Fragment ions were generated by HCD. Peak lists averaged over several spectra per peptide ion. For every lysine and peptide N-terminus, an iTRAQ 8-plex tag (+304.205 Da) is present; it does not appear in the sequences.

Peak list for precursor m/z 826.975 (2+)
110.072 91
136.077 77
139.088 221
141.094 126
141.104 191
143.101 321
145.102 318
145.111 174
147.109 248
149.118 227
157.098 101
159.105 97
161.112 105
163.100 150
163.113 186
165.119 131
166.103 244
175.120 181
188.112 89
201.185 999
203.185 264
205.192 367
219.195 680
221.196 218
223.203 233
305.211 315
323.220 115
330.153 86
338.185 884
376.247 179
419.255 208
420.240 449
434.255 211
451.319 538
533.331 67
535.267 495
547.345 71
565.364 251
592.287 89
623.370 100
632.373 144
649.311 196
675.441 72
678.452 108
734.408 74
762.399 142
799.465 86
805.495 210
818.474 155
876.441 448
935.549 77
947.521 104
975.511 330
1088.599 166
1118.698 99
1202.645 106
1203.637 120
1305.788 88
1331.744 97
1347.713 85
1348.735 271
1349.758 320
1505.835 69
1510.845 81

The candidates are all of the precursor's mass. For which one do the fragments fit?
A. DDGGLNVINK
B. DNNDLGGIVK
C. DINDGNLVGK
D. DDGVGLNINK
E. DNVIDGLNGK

Option A, DDGGLNVINK.

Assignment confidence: 99%
Peaks accounted for:
mz,ion
305.211,cleaved tag
420.240,b(1)
451.319,y(1)
535.267,b(2)
547.345,y(2)-18
565.364,y(2)
592.287,b(3)
649.311,b(4)
678.452,y(3)
734.408,a(5)
762.399,b(5)
818.474,precursor-17(2+)
876.441,b(6)
947.521,a(7)
975.511,b(7)
1088.599,b(8)
1118.698,y(8)
1202.645,b(9)
1203.637,b(9) isotope